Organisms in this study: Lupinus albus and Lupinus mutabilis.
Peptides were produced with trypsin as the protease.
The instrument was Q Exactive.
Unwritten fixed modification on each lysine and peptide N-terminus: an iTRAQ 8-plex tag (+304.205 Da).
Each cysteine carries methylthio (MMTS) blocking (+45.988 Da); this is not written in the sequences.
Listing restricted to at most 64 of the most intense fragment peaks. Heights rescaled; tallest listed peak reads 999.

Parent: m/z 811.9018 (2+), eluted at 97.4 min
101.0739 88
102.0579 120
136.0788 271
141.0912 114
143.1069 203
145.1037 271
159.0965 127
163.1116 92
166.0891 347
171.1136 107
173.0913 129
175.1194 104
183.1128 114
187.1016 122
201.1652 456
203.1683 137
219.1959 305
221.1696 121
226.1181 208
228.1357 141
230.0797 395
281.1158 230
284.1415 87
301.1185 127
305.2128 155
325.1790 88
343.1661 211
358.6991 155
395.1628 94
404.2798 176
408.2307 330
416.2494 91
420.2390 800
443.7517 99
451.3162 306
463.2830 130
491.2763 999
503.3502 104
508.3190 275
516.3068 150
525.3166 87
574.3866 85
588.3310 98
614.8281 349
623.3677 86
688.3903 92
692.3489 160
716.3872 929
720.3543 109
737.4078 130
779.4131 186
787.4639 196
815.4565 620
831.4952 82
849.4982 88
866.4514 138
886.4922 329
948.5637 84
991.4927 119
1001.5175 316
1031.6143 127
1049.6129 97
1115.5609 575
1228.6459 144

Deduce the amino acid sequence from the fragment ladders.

The neutral mass calculated from the precursor m/z 811.9018 and charge 2+ is 1621.789 Da.

b ions read from the N-terminal end; the starting point is a proton (1.007):
b1 420.2390: +419.2317 = D with the terminal +304.21
b2 491.2763: +71.0373 = A
b3 588.3310: +97.0547 = P
b4 716.3872: +128.0562 = Q
b5 815.4565: +99.0693 = V
b6 886.4922: +71.0357 = A
b7 1001.5175: +115.0253 = D
b8 1115.5609: +114.0434 = N
b9 1228.6459: +113.0850 = L/I
Difference between MH+ less water and the last b ion: 376.14 = an unassigned stretch

Sequence with mass gaps: DAPQVADNL{376.14}. Each L may be isoleucine.

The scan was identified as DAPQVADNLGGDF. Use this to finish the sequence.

376.14 = GGDF (calculated 376.138)
The whole peptide comes to 1621.789 Da, against 1621.789 measured.

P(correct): 99%
Explained peaks: 491.2763 [b2], 716.3872 [b4], 420.2390 [b1], 815.4565 [b5], 1115.5609 [b8], 886.4922 [b6], 1001.5175 [b7], 281.1158 [y2], 226.1181 [PQ internal], 787.4639 [a5], 305.2128 [whole tag], 1228.6459 [b9], 228.1357 [QV internal], 463.2830 [a2], 171.1136 [VA internal], 588.3310 [b3], 688.3903 [a4]